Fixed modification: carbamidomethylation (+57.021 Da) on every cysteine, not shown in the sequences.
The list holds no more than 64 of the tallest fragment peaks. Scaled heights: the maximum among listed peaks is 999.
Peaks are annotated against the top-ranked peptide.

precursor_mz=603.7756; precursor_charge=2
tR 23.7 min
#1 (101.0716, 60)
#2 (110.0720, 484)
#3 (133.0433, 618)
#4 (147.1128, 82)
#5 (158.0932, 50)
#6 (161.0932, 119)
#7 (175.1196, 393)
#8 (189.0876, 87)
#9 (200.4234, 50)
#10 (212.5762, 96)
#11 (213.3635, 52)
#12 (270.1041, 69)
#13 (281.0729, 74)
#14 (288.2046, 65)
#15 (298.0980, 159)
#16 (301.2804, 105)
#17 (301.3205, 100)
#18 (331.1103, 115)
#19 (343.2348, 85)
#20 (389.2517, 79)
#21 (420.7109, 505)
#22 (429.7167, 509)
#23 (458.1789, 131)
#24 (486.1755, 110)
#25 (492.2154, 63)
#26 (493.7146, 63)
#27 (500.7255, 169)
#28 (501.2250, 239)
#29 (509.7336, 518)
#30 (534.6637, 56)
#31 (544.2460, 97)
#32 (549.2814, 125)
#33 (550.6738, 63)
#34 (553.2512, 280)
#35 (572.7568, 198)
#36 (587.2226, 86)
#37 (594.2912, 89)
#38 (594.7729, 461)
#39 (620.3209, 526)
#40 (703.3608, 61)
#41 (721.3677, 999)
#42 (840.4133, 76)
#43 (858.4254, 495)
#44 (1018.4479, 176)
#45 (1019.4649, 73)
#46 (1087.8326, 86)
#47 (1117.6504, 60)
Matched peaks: [(175.12, "y1 +R"), (288.20, "y2 +L"), (389.25, "y3 +T"), (549.28, "y4 +C"), (620.32, "y5 +A"), (721.37, "y6 +T"), (858.43, "y7 +H"), (429.72, "y7++"), (1018.45, "y8 +C"), (509.73, "y8++"), (553.25, "y9++ +S"), (189.09, "b2 +TS"), (486.18, "b4 +CH"), (587.22, "b5 +T"), (158.09, "y1-NH3"), (703.36, "y6-H2O"), (840.41, "y7-H2O"), (420.71, "y7-H2O++"), (500.73, "y8-H2O++"), (501.23, "y8-NH3++"), (544.25, "y9-H2O++"), (331.11, "b3-H2O"), (161.09, "a2"), (594.77, "precursor-H2O++"), (270.10, "internal-CH-CO"), (298.10, "internal-CH"), (110.07, "imm H"), (133.04, "imm C(cam)")]
Likeliest peptide: TSCHTACTLR
Assignment confidence: firm, 99%
Also possible: none in contention
Cleavages seen: 9 of 9
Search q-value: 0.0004
Observed mass: 1205.537 Da

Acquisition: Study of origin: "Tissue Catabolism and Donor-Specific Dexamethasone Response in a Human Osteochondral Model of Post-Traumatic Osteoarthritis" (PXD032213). Species of origin: Homo sapiens. Experimental condition: material: articular cartilage; clinical group: normal (Collins grade 0-1); treatment: no treatment; time: 21 days culture; medium: low-glucose phenol red-free DMEM. Proteins were digested with trypsin. Measured on Q Exactive HF-X (HCD).